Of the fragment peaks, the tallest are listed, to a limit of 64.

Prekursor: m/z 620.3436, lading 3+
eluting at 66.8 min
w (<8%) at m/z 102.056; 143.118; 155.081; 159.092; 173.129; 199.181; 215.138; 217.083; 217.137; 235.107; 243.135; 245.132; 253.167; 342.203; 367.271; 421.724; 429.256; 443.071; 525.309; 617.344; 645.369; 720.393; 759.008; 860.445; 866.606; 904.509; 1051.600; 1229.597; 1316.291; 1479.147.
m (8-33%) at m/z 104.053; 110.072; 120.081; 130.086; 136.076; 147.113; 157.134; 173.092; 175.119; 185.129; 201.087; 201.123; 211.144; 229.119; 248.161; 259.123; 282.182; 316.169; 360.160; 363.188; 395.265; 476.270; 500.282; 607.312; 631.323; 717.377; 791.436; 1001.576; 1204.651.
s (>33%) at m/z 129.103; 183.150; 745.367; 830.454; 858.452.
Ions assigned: {"147.113": "y1 +K", "248.161": "y2 +T", "363.188": "y3 +D", "476.270": "y4 +L", "607.312": "y5 +M", "720.393": "y6 +I", "791.436": "y7 +A", "904.509": "y8 +I", "1001.576": "y9 +P", "500.282": "b4", "631.323": "b5 +M", "316.169": "b5²⁺", "745.367": "b6 +N", "858.452": "b7 +L", "129.103": "y1-H2O", "130.086": "y1-NH3", "173.092": "y3-H2O²⁺", "253.167": "b2-NH3", "717.377": "a6", "830.454": "a7", "157.134": "internal-IA-CO", "183.150": "internal-LP-CO", "185.129": "internal-IA", "201.123": "internal-LD-CO", "211.144": "internal-LP", "217.083": "internal-DT", "217.137": "internal-IM-CO", "229.119": "internal-LD", "245.132": "internal-IM", "282.182": "internal-PIA", "360.160": "internal-MLD", "395.265": "internal-LPIA", "429.256": "internal-IAIM", "102.056": "immonium E", "104.053": "immonium M"}
Ranking:
  LRTEMNLPIAIMLDTK (prob. 0.99)
Modifications: none
Molecular formula: C81H143N21O24S2
Mass error: +1.8 ppm
Matched intensity: 78%
Bonds covered: 12 of 15
Order not shown by the fragments: L1-E4

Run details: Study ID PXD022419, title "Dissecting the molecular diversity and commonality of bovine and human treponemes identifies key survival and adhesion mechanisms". Sample conditions: material: cell pellet. The digesting enzyme was trypsin. The instrument in this experiment was Q Exactive.